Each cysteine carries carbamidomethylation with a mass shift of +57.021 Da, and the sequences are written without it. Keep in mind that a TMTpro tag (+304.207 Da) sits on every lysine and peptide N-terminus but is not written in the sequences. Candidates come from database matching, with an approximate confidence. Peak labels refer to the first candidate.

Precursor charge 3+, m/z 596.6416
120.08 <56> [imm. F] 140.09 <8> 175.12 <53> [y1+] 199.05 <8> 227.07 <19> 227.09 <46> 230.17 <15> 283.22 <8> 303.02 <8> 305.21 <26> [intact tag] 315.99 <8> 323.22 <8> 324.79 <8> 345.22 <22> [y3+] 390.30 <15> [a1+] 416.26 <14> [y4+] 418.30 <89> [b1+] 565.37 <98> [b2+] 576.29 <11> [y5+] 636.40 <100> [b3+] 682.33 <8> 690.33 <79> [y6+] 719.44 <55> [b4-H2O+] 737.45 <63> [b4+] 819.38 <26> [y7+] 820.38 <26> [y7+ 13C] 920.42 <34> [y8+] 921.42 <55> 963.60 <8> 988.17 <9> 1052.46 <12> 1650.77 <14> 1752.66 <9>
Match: LFATMTENCAGLR - 0.99
Theoretical neutral mass: 1786.9031 Da
Precursor mass error: -0.1 ppm
Share of listed intensity explained: 75%
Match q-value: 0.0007
Measured neutral mass: 1786.903 Da

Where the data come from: The proteins underwent trypsin digestion. Instrument of acquisition: Orbitrap Exploris 480. The peak lists were processed by MaxQuant, which moves fragments of known charge to their 1+ m/z.